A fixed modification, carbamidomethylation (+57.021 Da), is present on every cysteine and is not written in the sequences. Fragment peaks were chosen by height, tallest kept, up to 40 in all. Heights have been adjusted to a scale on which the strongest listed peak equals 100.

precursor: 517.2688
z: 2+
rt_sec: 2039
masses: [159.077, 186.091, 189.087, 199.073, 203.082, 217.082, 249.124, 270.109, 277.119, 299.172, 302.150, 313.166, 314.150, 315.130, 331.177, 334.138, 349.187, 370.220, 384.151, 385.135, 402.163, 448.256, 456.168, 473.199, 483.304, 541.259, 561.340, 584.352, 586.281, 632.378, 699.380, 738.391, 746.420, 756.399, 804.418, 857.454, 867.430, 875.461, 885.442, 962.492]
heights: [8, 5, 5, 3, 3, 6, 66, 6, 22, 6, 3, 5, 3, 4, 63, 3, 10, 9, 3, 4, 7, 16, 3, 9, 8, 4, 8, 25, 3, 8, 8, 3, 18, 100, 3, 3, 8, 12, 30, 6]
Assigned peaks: b2 159.08, b3-H2O 270.11, internal NAI 299.17, internal ENA 315.13, y2-H2O 331.18, y2 349.19, b4-H2O 384.15, b4-NH3 385.14, b4 402.16, y3 448.26, b5-NH3 456.17, b5 473.20, y4 561.34, b6 586.28, y5 632.38, y6 746.42, y7-H2O 857.45, y7 875.46, y8 962.49
Suggested sequence: ASENAIVW[Oxidation]K
Conf.: fair, 75%
Other possibilities: none close
Precursor neutral mass: 1032.523 Da

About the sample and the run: The origin of the sample is Rattus rattus. Proteins were cut into peptides with trypsin. Mass spectrometer LTQ Orbitrap Elite, fragmentation HCD.